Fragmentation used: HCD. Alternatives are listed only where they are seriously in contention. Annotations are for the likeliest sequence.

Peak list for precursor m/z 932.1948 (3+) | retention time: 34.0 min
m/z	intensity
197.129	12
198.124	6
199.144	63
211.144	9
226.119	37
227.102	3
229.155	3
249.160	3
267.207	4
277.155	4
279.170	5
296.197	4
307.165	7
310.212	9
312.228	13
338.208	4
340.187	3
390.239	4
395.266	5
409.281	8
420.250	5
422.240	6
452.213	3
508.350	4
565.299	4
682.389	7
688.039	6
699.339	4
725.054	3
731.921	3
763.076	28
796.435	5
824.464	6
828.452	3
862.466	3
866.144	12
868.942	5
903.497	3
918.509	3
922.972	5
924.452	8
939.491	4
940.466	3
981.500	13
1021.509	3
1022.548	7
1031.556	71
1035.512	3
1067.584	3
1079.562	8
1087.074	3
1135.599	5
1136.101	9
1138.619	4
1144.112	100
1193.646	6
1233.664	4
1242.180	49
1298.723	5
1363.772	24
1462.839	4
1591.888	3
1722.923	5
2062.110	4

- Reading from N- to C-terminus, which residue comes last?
  Residue: arginine (R).

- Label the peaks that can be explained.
  int. PV = 197.129; int. PQ-CO = 198.124; b2 = 199.144; int. LP = 211.144; int. PQ = 226.119; int. PE = 227.102; int. VLP = 310.212; b3 = 312.228; int. PEI = 340.187; b4 = 409.281; int. PVPQ = 422.240; int. PQPE = 452.213; b5 = 508.350; int. PQPEI = 565.299; y12^2 = 682.389; int. PEIMEV = 699.339; y13^2 = 731.921; y7 = 824.464; y22^3 = 828.452; y23^3 = 866.144; y16^2 = 918.509; y8 = 939.491; y18-H2O^2 = 1022.548; y18^2 = 1031.556; y9 = 1067.584; y19-NH3^2 = 1087.074; y20-NH3^2 = 1135.599; y20-NH3^2 M+1 = 1136.101; y10 = 1138.619; y20^2 = 1144.112; y21^2 = 1193.646; y22-NH3^2 = 1233.664; y22^2 = 1242.180; y23^2 = 1298.723; y12 = 1363.772; y13 = 1462.839; y14 = 1591.888; y15 = 1722.923; y18 = 2062.110

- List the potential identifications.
  VVLPVPQPEIMEVPKAKDTVYTKGR
Reliability: 99%
Competing matches: -